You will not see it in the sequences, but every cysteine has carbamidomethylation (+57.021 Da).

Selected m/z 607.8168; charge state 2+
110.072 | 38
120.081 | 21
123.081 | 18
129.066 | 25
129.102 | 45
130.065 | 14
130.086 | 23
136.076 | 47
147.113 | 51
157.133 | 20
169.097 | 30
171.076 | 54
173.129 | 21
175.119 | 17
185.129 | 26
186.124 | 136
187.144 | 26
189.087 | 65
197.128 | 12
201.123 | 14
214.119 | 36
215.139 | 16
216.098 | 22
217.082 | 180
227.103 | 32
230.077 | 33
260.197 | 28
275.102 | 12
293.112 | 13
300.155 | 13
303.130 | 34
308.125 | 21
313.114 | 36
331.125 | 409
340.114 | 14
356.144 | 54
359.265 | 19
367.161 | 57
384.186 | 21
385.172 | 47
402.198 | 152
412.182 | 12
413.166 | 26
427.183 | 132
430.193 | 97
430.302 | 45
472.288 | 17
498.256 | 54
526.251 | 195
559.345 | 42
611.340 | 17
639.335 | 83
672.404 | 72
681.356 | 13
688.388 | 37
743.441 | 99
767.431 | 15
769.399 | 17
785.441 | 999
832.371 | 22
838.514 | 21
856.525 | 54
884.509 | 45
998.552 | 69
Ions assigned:
- 147.113: y1 +K
- 260.197: y2 +I
- 359.265: y3 +V
- 430.302: y4 +A
- 559.345: y5 +E
- 688.388: y6 +E
- 785.441: y7 +P
- 884.509: y8 +V
- 998.552: y9 +N
- 217.082: b2 +TD
- 331.125: b3 +N
- 430.193: b4 +V
- 129.102: y1-H2O
- 130.086: y1-NH3
- 767.431: y7-H2O
- 313.114: b3-H2O
- 412.182: b4-H2O
- 413.166: b4-NH3
- 189.087: a2
- 303.130: a3
- 402.198: a4
- 186.124: internal NV-CO
- 197.128: internal VP
- 214.119: internal NV
- 227.103: internal PE
- 230.077: internal DN
- 300.155: internal EAV
- 356.144: internal PEE
- 427.183: internal PEEA
- 526.251: internal PEEAV
- 639.335: internal PEEAVI
ID: TDNVPEEAVIK
Chance of being right: 99%
Theoretical neutral mass: 1213.6190 Da | Bonds covered: 9 of 10 | Measured neutral mass: 1213.619 Da | Residues the ladder does not order: T1-D2

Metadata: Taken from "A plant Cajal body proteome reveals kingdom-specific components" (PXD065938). The analysed material came from Nicotiana benthamiana. Digested with trypsin. The peak lists were processed by MaxQuant, which moves fragments of known charge to their 1+ m/z.